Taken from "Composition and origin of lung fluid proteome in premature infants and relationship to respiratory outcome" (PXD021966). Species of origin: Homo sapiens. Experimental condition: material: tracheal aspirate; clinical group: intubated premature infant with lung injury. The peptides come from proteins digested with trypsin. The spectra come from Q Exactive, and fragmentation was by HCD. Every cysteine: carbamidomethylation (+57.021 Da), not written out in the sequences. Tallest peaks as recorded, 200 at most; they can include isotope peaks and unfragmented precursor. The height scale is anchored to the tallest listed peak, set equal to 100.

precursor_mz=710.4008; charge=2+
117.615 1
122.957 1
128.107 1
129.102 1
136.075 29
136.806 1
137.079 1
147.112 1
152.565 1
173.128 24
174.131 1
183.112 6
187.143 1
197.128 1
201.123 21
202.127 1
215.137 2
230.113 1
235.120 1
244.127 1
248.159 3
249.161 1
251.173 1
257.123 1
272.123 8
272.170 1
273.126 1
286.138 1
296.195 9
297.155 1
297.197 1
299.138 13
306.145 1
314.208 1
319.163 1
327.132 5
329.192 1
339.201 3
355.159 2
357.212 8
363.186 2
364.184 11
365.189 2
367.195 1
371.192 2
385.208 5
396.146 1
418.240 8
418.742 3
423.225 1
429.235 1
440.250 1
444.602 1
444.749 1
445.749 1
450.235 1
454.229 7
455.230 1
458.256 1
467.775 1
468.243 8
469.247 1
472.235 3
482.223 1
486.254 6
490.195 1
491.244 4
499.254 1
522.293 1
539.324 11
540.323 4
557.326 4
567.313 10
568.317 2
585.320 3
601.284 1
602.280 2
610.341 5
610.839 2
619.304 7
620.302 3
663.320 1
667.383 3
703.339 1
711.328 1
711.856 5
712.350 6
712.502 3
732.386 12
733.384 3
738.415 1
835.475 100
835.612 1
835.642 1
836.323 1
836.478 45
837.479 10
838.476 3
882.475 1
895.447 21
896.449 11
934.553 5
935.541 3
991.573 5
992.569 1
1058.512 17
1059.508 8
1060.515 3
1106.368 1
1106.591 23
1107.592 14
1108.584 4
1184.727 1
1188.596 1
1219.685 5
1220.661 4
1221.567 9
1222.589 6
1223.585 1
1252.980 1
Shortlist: {"VTLN[Deamidated]GVPAQPLGPR": "99%"}
Modifications: deamidation on N4 | Formula: C63H106N18O19 | Share of listed intensity explained: 50% | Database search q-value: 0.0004 | Species: Homo sapiens | Precursor neutral mass: 1418.787 Da
Peak labels:
m/z 272.170: y2
m/z 329.192: y3
m/z 539.324: y5
m/z 667.383: y6
m/z 738.415: y7
m/z 835.475: y8
m/z 418.240: y8 2+
m/z 467.775: y9 2+
m/z 991.573: y10
m/z 1106.591: y11
m/z 1219.685: y12
m/z 610.341: y12 2+
m/z 201.123: b2
m/z 314.208: b3
m/z 429.235: b4
m/z 486.254: b5
m/z 585.320: b6
m/z 183.112: b2-H2O
m/z 296.195: b3-H2O
m/z 468.243: b5-H2O
m/z 567.313: b6-H2O
m/z 173.128: a2
m/z 458.256: a5
m/z 557.326: a6
m/z 187.143: int TL-CO
m/z 197.128: int VP
m/z 215.137: int TL
m/z 272.123: int N[Deamidated]GV
m/z 286.138: int LN[Deamidated]G
m/z 297.155: int PAQ
m/z 339.201: int QPL
m/z 385.208: int LN[Deamidated]GV
m/z 174.131: a2 13C
m/z 202.127: b2 13C
m/z 273.126: int N[Deamidated]GV 13C
m/z 297.197: b3-H2O 13C
m/z 418.742: y8 2+ 13C
m/z 469.247: b5-H2O 13C
m/z 540.323: y5 13C
m/z 568.317: b6-H2O 13C
m/z 610.839: y12 2+ 13C
m/z 992.569: y10 13C
m/z 1107.592: y11 13C